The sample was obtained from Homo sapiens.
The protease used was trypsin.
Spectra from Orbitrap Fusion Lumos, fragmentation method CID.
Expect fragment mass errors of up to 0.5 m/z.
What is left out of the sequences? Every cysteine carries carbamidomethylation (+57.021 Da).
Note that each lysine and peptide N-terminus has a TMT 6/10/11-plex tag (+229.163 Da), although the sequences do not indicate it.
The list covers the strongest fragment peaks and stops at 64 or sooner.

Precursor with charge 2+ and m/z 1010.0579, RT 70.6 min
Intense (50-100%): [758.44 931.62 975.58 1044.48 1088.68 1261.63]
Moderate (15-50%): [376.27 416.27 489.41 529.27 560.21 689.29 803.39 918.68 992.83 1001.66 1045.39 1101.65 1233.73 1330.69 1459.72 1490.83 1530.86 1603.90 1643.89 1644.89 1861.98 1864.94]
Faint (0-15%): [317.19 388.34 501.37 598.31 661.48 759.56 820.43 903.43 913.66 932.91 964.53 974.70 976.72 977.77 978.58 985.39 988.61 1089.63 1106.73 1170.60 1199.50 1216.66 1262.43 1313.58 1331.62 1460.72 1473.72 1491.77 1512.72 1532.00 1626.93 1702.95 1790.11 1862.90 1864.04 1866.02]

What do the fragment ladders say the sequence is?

The precursor's neutral mass is 2018.101 Da, given m/z 1010.0579 and charge 2+.

The y series is read from the C-terminus and starts from water plus a proton (19.018):
y1 376.27: +357.25 = K(+229.16)
y2 489.41: +113.14 = L/I
y3 560.21: +70.80 = A
y5 758.44: +198.23 = possibly P + T, or V + V
y6 918.68: +160.24 = C(+57.02)
y7 975.58: +56.90 = G
y8 1088.68: +113.10 = L/I
y9 1216.66: +127.98 = Q
y10 1330.69: +114.03 = N
y11 1490.83: +160.14 = C(+57.02)
y12 1603.90: +113.07 = L/I
y13 1702.95: +99.05 = V
End of the y ladder to MH+: 316.16 = S with the terminal +229.16

b-ion ladder, read starting at the N-terminus, from a single proton (1.007):
b1 317.19: +316.18 = S with the terminal +229.16
b2 416.27: +99.08 = V
b3 529.27: +113.00 = L/I
b4 689.29: +160.02 = C(+57.02)
b5 803.39: +114.10 = N
b6 931.62: +128.23 = Q
b7 1044.48: +112.86 = L/I
b8 1101.65: +57.17 = G
b9 1261.63: +159.98 = C(+57.02)
b11 1459.72: +198.09 = possibly P + T, or V + V
b12 1530.86: +71.14 = A
b13 1643.89: +113.03 = L/I
The whole peptide (MH+ - H2O) lies 357.21 above the last b ion, matching K(+229.16)

Together the steps give SVLCNQLGC[gap 198.09]ALK, with each open stretch written as its mass. I and L are not distinguished.

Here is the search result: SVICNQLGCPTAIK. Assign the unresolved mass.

198.09: PT, 198.100 by calculation
Its calculated mass is 2018.106 Da, and the precursor gives 2018.101.

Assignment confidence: confident
Peak assignments: {"b1": 317.19, "y1": 376.27, "a2": 388.34, "b2": 416.27, "y2": 489.41, "a3": 501.37, "b3": 529.27, "y3": 560.21, "b4": 689.29, "y5": 758.44, "y5 13C": 759.56, "b5": 803.39, "a6": 903.43, "b6-H2O": 913.66, "y6": 918.68, "b6": 931.62, "y7": 975.58, "y7 13C": 976.72, "b7": 1044.48, "b7 13C": 1045.39, "y8": 1088.68, "y8 13C": 1089.63, "b8": 1101.65, "y9-NH3": 1199.50, "y9": 1216.66, "b9": 1261.63, "y10-NH3": 1313.58, "y10": 1330.69, "y10 13C": 1331.62, "b11": 1459.72, "b11 13C": 1460.72, "y11-NH3": 1473.72, "y11": 1490.83, "y11 13C": 1491.77, "b12-H2O": 1512.72, "b12": 1530.86, "b12 13C": 1532.00, "y12": 1603.90, "b13-NH3": 1626.93, "b13": 1643.89, "b13 13C": 1644.89, "y13": 1702.95}